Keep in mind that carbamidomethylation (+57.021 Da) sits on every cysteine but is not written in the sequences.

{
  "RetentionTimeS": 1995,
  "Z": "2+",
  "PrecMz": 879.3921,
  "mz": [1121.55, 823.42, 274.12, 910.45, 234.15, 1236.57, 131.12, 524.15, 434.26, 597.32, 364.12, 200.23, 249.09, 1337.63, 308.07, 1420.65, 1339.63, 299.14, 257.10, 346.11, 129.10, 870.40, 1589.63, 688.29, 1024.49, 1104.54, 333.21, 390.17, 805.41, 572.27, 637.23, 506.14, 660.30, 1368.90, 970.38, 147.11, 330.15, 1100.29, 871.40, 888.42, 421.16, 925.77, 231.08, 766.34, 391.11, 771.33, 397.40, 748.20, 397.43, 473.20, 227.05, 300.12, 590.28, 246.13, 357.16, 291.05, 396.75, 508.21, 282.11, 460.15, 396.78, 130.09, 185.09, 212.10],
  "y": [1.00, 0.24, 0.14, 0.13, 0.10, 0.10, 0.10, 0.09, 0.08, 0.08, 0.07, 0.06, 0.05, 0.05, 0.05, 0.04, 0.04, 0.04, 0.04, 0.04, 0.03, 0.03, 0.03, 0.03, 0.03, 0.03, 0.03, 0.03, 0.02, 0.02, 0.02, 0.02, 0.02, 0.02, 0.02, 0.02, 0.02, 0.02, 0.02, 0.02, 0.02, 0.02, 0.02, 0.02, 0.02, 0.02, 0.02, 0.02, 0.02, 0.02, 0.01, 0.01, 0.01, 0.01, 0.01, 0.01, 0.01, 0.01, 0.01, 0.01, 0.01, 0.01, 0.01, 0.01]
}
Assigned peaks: 147.11 = y1 +K, 234.15 = y2 +S, 333.21 = y3 +V, 434.26 = y4 +T, 597.32 = y5 +Y, 823.42 = y7 +PE, 910.45 = y8 +S, 1024.49 = y9 +N, 1121.55 = y10 +P, 1236.57 = y11 +D, 1337.63 = y12 +T, 274.12 = b2 +LC, 421.16 = b3 +M[Oxidation], 637.23 = b5 +TD, 129.10 = y1-18, 130.09 = y1-17, 805.41 = y7-18, 1420.65 = y13-64, 357.16 = b3-64, 246.13 = a2, 185.09 = SP internal, 212.10 = PN internal, 231.08 = M[Oxidation]T-18 internal, 249.09 = M[Oxidation]T internal, 299.14 = PNS internal, 308.07 = CM[Oxidation] internal, 346.11 = M[Oxidation]TD-18 internal, 364.12 = M[Oxidation]TD internal, 390.17 = PEY internal, 524.15 = CM[Oxidation]TD internal, 590.28 = PEYTV internal, 688.29 = PNSPEY internal
Best candidate: LCM[Oxidation]TDPNSPEYTVSK - 99%
Mods: oxidation on M3
Elemental formula: C73H116N18O28S2
Calculated mass: 1756.7648 Da
Precursor mass error: +2.8 ppm
Explained intensity: 78%
Bond coverage: 12 of 14
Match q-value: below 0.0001
From protein: Lon protease (lon, A0A0B7GSF2)
Neutral mass: 1756.770 Da

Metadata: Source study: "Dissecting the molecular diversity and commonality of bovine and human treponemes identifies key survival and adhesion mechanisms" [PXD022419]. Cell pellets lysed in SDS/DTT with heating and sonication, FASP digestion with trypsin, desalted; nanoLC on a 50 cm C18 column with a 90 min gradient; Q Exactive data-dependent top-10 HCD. The sample: organism: Treponema phagedenis; material: cell pellet. Protein cleavage by trypsin. The data come from Q Exactive.